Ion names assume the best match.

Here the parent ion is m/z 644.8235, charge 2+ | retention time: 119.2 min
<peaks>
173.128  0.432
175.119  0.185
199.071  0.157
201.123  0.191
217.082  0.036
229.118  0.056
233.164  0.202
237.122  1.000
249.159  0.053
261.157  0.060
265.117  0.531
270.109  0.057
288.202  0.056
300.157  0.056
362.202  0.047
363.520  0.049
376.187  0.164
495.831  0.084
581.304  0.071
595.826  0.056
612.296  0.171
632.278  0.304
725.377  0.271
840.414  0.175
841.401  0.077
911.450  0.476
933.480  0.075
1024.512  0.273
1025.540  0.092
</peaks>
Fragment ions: 237.122: a2, 265.117: b2, 911.450: y7, 725.377: y5, 201.123: int. DL-CO, 175.119: y1, 840.414: y6, 612.296: y4, 300.157: int. IAD, 229.118: int. DL
Candidate sequences:
* TYIADLNWHR, probability 99%
Calculated mass: 1287.6360 Da; Error: -2.8 ppm; Backbone bonds with an ion: 6 of 9; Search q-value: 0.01; Observed mass: 1287.632 Da

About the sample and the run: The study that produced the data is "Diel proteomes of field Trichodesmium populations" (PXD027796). The sample: organism: Trichodesmium; material: colonies of mixed morphology; setting: open ocean surface, subtropical Atlantic; extract: SDS protein extract, tryptic digest. Protease used: trypsin. The measurements were made on Q Exactive HF.